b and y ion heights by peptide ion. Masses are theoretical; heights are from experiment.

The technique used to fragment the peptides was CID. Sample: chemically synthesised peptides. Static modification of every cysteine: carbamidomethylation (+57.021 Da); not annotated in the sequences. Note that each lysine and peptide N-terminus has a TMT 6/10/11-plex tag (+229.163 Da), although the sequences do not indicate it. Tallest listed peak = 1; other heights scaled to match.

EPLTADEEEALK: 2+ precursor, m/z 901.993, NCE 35
359.213(0.360) = b1|376.276(0.380) = y1
456.266(0.060) = b2|474.266(0.030) = y6 2+
489.360(0.240) = y2|531.779(0.030) = y7 2+
560.397(0.310) = y3|567.298(0.010) = y8 2+
569.350(0.090) = b3|617.822(0.020) = y9 2+
670.397(0.070) = b4|674.364(0.030) = y10 2+
689.440(0.180) = y4|722.890(0.230) = y11 2+
741.434(0.100) = b5|818.482(0.150) = y5
856.461(0.570) = b6|947.525(0.450) = y6
985.504(0.120) = b7|1062.552(0.150) = y7
1114.547(0.160) = b8|1133.589(0.170) = y8
1234.636(0.170) = y9|1243.589(0.280) = b9
1314.626(0.190) = b10|1347.720(0.030) = y10
1427.710(0.220) = b11|1444.773(1.000) = y11

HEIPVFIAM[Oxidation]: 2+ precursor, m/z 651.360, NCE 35
237.090(0.290) = y2|350.174(0.130) = y3
353.708(0.010) = b4 2+|367.229(0.020) = b1
403.242(0.110) = b5 2+|476.776(0.780) = b6 2+
496.272(0.050) = b2|497.243(0.250) = y4
533.318(1.000) = b7 2+|568.837(0.980) = b8 2+
609.356(0.700) = b3|693.364(0.500) = y6
805.477(0.460) = b5|806.448(0.130) = y7
935.491(0.010) = y8|952.545(0.480) = b6
1065.629(0.890) = b7|1136.667(0.320) = b8

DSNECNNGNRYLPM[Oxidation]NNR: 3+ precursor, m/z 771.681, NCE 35
345.197(0.160) = b1|546.272(0.080) = b3
625.807(0.080) = y10 2+|647.293(0.360) = y5
675.315(0.440) = b4|682.828(0.040) = y11 2+
695.802(0.440) = b10 2+|739.849(0.600) = y12 2+
760.377(0.240) = y6|777.334(0.120) = b11 2+
819.865(0.520) = y13 2+|833.876(1.000) = b12 2+
835.345(0.280) = b5|882.402(0.040) = b13 2+
884.386(0.040) = y14 2+|923.440(0.160) = y7
949.388(0.080) = b6|955.920(0.080) = b14 2+
984.924(0.280) = y16 2+|1012.941(0.080) = b15 2+
1063.431(0.120) = b7|1069.963(0.120) = b16 2+
1079.542(0.240) = y8

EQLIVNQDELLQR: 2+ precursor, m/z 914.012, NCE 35
303.178(0.030) = y2|359.213(0.060) = b1
387.211(0.010) = y6 2+|416.262(0.050) = y3
487.271(0.700) = b2|529.346(0.290) = y4
557.796(0.010) = y9 2+|600.355(0.670) = b3
614.338(0.020) = y10 2+|658.388(1.000) = y5
670.880(0.030) = y11 2+|713.440(0.810) = b4
734.910(0.020) = y12 2+|773.415(0.150) = y6
812.508(0.810) = b5|901.474(0.050) = y7
926.551(0.170) = b6|1015.517(0.410) = y8
1054.609(0.180) = b7|1114.585(0.610) = y9
1169.636(0.790) = b8|1227.669(0.360) = y10
1298.679(0.230) = b9|1340.753(0.290) = y11
1411.763(0.120) = b10|1468.812(0.030) = y12
1524.847(0.070) = b11|1652.906(0.120) = b12

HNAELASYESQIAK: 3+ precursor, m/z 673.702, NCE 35
376.276(0.140) = y1|433.240(0.020) = b6 2+
447.313(0.530) = y2|476.756(0.010) = b7 2+
560.397(0.140) = y3|622.809(0.150) = b9 2+
666.325(0.010) = b10 2+|688.456(0.030) = y4
730.354(0.370) = b11 2+|775.488(0.050) = y5
786.896(1.000) = b12 2+|794.436(0.010) = b5
822.415(0.330) = b13 2+|865.473(0.030) = b6
904.530(0.020) = y6|952.505(0.020) = b7
1115.568(0.010) = b8|1244.611(0.010) = b9

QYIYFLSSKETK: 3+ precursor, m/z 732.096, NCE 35
358.229(0.190) = b1|376.276(0.080) = y1
477.323(0.130) = y2|482.316(0.060) = y4 2+
521.292(0.180) = b2|525.832(0.120) = y5 2+
569.348(0.130) = y6 2+|606.366(0.150) = y3
625.890(0.150) = y7 2+|634.376(0.230) = b3
699.424(1.000) = y8 2+|780.956(0.450) = y9 2+
794.961(0.110) = b9 2+|797.440(0.160) = b4
837.498(0.300) = y10 2+|859.482(0.240) = b10 2+
910.006(0.150) = b11 2+|919.029(0.620) = y11 2+
944.508(0.130) = b5|963.624(0.030) = y4
1050.656(0.040) = y5|1057.592(0.090) = b6
1137.688(0.090) = y6|1144.624(0.040) = b7
1231.656(0.010) = b8|1250.772(0.040) = y7
1397.840(0.020) = y8|1560.904(0.030) = y9

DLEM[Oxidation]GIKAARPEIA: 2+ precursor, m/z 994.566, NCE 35
345.197(0.260) = b1|429.234(0.065) = y4
458.281(0.117) = b2|542.837(0.026) = y8 2+
585.336(0.078) = y5|587.324(0.286) = b3
599.379(0.026) = y9 2+|627.890(0.039) = y10 2+
631.365(0.026) = b7 2+|656.373(0.104) = y6
666.883(0.026) = b8 2+|701.408(0.065) = y11 2+
702.402(0.052) = b9 2+|727.410(0.286) = y7
734.359(0.143) = b4|765.929(0.078) = y12 2+
780.453(0.182) = b10 2+|791.381(0.143) = b5
822.471(1.000) = y13 2+|828.979(0.039) = b11 2+
893.500(0.442) = b12 2+|904.465(0.234) = b6
950.042(0.662) = b13 2+|1084.668(0.117) = y8
1197.752(0.091) = y9|1254.773(0.130) = y10
1261.723(0.065) = b7|1332.760(0.039) = b8
1401.809(0.065) = y11|1403.797(0.065) = b9
1643.935(0.065) = y13